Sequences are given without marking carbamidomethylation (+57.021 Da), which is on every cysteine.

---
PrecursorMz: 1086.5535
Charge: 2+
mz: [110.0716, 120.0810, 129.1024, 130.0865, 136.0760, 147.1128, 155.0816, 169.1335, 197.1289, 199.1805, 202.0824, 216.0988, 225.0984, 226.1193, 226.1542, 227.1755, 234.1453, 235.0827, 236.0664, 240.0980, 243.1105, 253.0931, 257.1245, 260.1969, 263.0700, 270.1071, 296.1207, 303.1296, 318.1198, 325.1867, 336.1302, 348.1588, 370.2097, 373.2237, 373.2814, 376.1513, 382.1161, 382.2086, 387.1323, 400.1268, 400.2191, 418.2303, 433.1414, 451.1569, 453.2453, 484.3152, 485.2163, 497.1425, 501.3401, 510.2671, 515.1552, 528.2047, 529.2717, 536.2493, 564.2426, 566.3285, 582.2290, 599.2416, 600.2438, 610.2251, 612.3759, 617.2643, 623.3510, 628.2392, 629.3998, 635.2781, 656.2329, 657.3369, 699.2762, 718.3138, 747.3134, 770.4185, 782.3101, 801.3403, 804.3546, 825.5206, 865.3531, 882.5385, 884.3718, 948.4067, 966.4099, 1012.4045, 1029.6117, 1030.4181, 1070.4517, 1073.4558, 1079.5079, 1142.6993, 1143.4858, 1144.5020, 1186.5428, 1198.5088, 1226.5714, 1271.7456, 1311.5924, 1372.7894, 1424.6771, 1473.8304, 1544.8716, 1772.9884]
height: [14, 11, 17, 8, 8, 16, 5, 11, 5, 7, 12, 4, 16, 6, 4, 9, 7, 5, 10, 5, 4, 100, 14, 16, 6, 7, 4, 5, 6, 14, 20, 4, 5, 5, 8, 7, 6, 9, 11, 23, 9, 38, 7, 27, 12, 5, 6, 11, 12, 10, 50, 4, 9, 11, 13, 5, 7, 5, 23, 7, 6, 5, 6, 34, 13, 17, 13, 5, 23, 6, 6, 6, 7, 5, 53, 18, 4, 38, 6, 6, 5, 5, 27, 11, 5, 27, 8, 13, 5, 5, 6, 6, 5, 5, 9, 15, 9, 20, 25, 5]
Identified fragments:
- y1, 147.1128
- y2, 260.1969
- y3, 373.2814
- y4, 501.3401
- y5, 629.3998
- y7, 825.5206
- y8, 882.5385
- y9, 1029.6117
- y10, 1142.6993
- y11, 1271.7456
- y12, 1372.7894
- y13, 1473.8304
- y14, 1544.8716
- y16, 1772.9884
- b2, 253.0931
- b3, 400.1268
- b4, 515.1552
- b5, 628.2392
- b6, 699.2762
- b9, 1030.4181
- y1-H2O, 129.1024
- y1-NH3, 130.0865
- y4-NH3, 484.3152
- y5-NH3, 612.3759
- b2-H2O, 235.0827
- b3-CH4SO, 336.1302
- b3-H2O, 382.1161
- b4-CH4SO, 451.1569
- b4-H2O, 497.1425
- b5-CH4SO, 564.2426
- b5-H2O, 610.2251
- b6-CH4SO, 635.2781
- b7-H2O, 782.3101
- b9-H2O, 1012.4045
- b10-CH4SO, 1079.5079
- b11-CH4SO, 1226.5714
- a2, 225.0984
- a5, 600.2438
- internal-GP, 155.0816
- internal-PV-CO, 169.1335
- internal-PV, 197.1289
- internal-IL-CO, 199.1805
- internal-IL, 227.1755
- internal-QQ, 257.1245
- internal-M[Oxidation]D, 263.0700
- internal-PVQ, 325.1867
- internal-QQI, 370.2097
- internal-M[Oxidation]DI, 376.1513
- internal-GPVQ, 382.2086
- internal-PVQQ, 453.2453
- internal-PVQQI, 566.3285
- immonium H, 110.0716
- immonium F, 120.0810
Shortlist: {"DHM[Oxidation]DIATTEIFGPVQQILK": "secure"}
Modifications: oxidation on M3
Calculated mass: 2171.0933 Da
Observed mass: 2171.092 Da

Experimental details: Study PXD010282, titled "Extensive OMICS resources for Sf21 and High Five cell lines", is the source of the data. Organisms in this study: Spodoptera frugiperda and Trichoplusia ni. Protein cleavage by trypsin. Fragment peaks have been charge-reduced to 1+ wherever their charge could be determined.